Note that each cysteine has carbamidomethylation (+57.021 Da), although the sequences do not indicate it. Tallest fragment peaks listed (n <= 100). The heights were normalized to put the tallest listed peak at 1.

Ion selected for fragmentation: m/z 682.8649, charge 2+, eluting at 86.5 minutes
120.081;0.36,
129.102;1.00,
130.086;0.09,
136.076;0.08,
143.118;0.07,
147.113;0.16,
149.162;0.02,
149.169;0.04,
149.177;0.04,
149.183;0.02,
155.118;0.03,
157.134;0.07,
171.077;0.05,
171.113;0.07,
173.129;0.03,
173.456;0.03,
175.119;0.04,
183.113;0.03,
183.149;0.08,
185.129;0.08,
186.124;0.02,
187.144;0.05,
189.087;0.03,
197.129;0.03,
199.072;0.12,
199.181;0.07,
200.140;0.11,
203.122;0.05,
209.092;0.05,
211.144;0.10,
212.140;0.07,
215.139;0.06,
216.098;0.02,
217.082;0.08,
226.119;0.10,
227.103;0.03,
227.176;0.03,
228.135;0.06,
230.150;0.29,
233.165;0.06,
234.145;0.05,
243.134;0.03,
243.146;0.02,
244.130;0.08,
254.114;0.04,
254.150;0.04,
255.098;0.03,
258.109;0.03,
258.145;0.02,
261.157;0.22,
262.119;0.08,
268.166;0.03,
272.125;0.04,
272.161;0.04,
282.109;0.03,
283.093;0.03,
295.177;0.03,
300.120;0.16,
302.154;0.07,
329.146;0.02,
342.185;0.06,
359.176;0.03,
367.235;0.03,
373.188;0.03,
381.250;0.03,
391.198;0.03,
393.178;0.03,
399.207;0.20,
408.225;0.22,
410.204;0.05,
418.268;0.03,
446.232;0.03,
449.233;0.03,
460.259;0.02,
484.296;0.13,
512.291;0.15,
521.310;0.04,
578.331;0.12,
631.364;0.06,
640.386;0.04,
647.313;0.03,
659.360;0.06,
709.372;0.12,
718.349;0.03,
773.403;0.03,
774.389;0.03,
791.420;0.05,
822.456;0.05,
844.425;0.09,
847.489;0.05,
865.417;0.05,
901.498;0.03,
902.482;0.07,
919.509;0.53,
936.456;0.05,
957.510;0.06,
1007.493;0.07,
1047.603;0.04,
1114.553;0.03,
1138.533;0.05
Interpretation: DLQKLDMLFNK [probable]
Mods: none; Elemental formula: C61H101N15O18S; Precursor mass error: -1.3 ppm; Share of listed intensity explained: 30%; Source protein: Polysaccharide biosynthesis protein (DNF10_05730, A0A323TVP7); Location: 338-348; Neutral mass: 1363.715 Da
Matched peaks: y1 at 147.11, y2 at 261.16, y3 at 408.23, y4 at 521.31, b7 at 844.43, b8 at 957.51, y1-H2O at 129.10, y1-NH3 at 130.09, y2-H2O at 243.15, y2-NH3 at 244.13, y3-NH3 at 391.20, immonium F at 120.08

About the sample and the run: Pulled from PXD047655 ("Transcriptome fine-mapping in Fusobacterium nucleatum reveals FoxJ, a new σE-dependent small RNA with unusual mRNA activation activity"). In terms of species, the sample is from Fusobacterium nucleatum subsp. nucleatum ATCC 23726. Sample conditions: strain: ATCC 23726; material: cells; genome: NZ_CP028109.1. Peptides were generated by digestion with trypsin. How were the spectra acquired? On Orbitrap Fusion, using HCD.